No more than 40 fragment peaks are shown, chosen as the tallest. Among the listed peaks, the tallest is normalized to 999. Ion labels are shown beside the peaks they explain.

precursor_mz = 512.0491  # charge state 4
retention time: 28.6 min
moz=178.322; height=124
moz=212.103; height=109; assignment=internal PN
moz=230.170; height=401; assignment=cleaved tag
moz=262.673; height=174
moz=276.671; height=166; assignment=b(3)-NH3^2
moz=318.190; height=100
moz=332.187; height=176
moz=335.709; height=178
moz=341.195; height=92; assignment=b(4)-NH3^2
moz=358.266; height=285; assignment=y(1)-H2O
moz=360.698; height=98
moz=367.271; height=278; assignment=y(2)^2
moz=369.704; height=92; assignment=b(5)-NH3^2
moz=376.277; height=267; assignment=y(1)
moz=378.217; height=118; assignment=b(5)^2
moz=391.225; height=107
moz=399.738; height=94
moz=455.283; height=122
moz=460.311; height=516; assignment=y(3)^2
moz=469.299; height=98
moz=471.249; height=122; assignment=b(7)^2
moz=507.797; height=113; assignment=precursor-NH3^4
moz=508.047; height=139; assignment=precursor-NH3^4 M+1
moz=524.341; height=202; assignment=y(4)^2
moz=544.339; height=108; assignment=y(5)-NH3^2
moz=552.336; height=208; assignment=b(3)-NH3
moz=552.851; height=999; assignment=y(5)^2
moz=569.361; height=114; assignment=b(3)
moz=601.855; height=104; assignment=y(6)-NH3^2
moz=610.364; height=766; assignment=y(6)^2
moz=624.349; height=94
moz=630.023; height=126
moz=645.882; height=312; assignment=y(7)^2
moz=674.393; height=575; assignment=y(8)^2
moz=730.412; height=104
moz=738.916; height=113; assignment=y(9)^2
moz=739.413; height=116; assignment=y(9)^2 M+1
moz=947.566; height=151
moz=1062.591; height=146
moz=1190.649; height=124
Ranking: {"K(tmt)PNEGADGQWK(tmt)K(tmt)": 0.95}
Modifications: a TMT 6/10/11-plex tag on K1, a TMT 6/10/11-plex tag on K11 and a TMT 6/10/11-plex tag on K12; Formula: C83[13C]12H152N21[15N]3O25; Monoisotopic mass: 2044.1674 Da; Share of listed intensity explained: 76%; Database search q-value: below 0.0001; Protein's organism: Homo sapiens; Stretches of unproven order: K1-N3

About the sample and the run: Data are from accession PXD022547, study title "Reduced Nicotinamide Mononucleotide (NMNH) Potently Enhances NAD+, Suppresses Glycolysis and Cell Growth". The sample was prepared from Homo sapiens. The sample: material: cultured cells. Enzyme used for proteolysis: trypsin. Fragmentation was carried out by HCD, with Orbitrap Fusion Lumos as the instrument.